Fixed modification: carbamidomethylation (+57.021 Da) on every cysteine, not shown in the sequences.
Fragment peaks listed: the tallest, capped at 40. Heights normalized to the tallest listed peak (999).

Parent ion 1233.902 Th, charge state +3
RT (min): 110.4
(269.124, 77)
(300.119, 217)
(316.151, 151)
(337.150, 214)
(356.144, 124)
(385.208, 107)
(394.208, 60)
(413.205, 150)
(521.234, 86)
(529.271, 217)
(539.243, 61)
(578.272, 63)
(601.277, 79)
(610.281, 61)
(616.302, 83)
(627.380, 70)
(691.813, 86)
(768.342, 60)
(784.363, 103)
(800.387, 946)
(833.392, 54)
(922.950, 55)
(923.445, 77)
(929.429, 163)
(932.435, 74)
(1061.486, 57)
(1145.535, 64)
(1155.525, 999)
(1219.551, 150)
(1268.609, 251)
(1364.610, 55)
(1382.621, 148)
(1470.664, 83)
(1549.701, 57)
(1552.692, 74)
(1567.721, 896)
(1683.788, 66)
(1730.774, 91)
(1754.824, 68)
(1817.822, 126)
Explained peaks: 529.271 y(4), 616.302 y(5), 800.387 y(7), 929.429 y(8), 1155.525 y(10), 578.272 y(10)++, 1268.609 y(11), 1470.664 y(13), 1567.721 y(14), 784.363 y(14)++, 1730.774 y(15), 1817.822 y(16), 539.243 b(5), 932.435 b(9), 1061.486 b(10), 1219.551 b(12), 1382.621 b(13), 1683.788 b(16), 1754.824 b(17), 1549.701 y(14)-H2O, 337.150 b(3)-H2O, 521.234 b(5)-H2O, 1364.610 b(13)-H2O, 1552.692 b(15)-H2O, 300.119 int(PSD), 316.151 int(SDL), 356.144 int(PEE), 394.208 int(PPAQ), 413.205 int(PSDL)
Likeliest peptide: EPQPSPPAQETGYSTLAQSYPSDLPEEPSSPQER
Assignment confidence: 0.99
Modifications: none | Formula: C159H239N41O61 | Monoisotopic mass: 3698.6860 Da | Matched intensity: 88% | Bond coverage: 17 of 33 | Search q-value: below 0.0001 | Neutral mass: 3698.684 Da | Order taken from the database: E1-S5, P6-Q9, T11-G12, S14-L16, S22-D23, P25-E26, P28-S29, P31-R34

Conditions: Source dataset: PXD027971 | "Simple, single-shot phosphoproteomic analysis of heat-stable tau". The study's record names Macaca mulatta and Rattus norvegicus. Sample details: material: dorsolateral prefrontal cortex; time: 15.5 years of age; age group: young; extract: heat-stable fraction, total lysate (unenriched). Digest: trypsin. Recorded on Q Exactive.